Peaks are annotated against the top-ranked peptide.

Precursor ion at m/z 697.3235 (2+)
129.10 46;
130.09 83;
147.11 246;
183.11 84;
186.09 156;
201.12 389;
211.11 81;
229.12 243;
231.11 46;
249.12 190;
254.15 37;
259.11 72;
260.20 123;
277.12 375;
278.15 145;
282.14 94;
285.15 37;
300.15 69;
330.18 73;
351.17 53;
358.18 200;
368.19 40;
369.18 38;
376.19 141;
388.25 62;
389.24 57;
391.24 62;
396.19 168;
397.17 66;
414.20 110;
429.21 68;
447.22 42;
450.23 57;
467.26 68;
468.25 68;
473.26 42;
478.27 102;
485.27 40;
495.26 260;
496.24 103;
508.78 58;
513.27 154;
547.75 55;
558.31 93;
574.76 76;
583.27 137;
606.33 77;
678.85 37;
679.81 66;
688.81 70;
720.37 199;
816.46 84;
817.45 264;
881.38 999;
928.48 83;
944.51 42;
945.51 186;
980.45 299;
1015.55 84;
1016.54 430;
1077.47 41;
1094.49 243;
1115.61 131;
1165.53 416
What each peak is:
- y1, 147.11
- y2, 278.15
- y3, 391.24
- y4, 478.27
- y5, 606.33
- y7, 881.38
- y8, 980.45
- y9, 1094.49
- y9++, 547.75
- y10, 1165.53
- y10++, 583.27
- b2, 229.12
- b3, 300.15
- b4, 414.20
- b5, 513.27
- y1-H2O, 129.10
- y1-NH3, 130.09
- y9-NH3, 1077.47
- y10-NH3++, 574.76
- b2-H2O, 211.11
- b3-H2O, 282.14
- b4-H2O, 396.19
- b4-NH3, 397.17
- b5-H2O, 495.26
- b5-NH3, 496.24
- a2, 201.12
- a5, 485.27
- precursor-NH3++, 688.81
- AN internal, 186.09
- VAN internal, 285.15
Interpretation: EVANVC[Carbamidomethyl]N[Deamidated]QSLMK (confidence 0.95)
Modified residues: carbamidomethylation on C6 and deamidation on N7
Calculated mass: 1392.6377 Da
Precursor mass error: -3.8 ppm
Share of listed intensity explained: 58%
Cleavages seen: 9 of 11
Protein's organism: Homo sapiens
Observed mass: 1392.632 Da
Order taken from the database: E1-V2, C6-N7

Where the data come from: Material from Homo sapiens was analysed. The digestion used trypsin. The fragments were produced by HCD.